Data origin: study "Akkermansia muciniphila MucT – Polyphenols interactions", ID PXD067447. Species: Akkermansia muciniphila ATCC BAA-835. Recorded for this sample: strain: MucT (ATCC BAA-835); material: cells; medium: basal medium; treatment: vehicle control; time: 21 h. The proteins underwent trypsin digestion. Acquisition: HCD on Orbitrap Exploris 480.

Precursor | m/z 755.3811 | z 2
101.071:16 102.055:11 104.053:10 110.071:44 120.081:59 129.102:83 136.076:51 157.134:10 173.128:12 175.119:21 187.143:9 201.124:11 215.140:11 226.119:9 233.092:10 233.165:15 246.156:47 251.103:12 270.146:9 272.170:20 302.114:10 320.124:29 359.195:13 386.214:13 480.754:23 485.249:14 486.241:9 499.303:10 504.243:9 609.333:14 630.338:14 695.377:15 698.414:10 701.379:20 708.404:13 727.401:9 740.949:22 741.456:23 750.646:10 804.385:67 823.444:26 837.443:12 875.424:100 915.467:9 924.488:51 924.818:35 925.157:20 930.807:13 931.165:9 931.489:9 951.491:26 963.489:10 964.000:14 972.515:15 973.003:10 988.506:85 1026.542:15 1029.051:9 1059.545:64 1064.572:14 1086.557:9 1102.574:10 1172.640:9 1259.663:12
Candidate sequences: {"YSSLALACAMLNPR": "very strong, 99%"}
Mods: none
Elemental formula: C65H108N18O19S2
Monoisotopic mass: 1508.7480 Da
Precursor mass error: -0.2 ppm
Cleavages seen: 12 of 13
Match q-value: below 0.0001
Protein match: Transglutaminase-like domain-containing protein (Amuc_0769, B2UQ69)
Location: 287-300
Organism: Akkermansia muciniphila
Measured neutral mass: 1508.748 Da
Order taken from the database: Y1-S2
Peaks accounted for: 175.119 (y_1), 272.170 (y_2), 386.214 (y_3), 499.303 (y_4), 630.338 (y_5), 701.379 (y_6), 804.385 (y_7), 875.424 (y_8), 988.506 (y_9), 1059.545 (y_10), 1172.640 (y_11), 1259.663 (y_12), 251.103 (b_2), 486.241 (y_9-NH3 2+), 233.092 (b_2-H2O), 320.124 (b_3-H2O), 504.243 (b_5-H2O), 173.128 (internal-SL-CO), 201.124 (internal-SL), 359.195 (internal-SSLA), 104.053 (imm M), 136.076 (imm Y)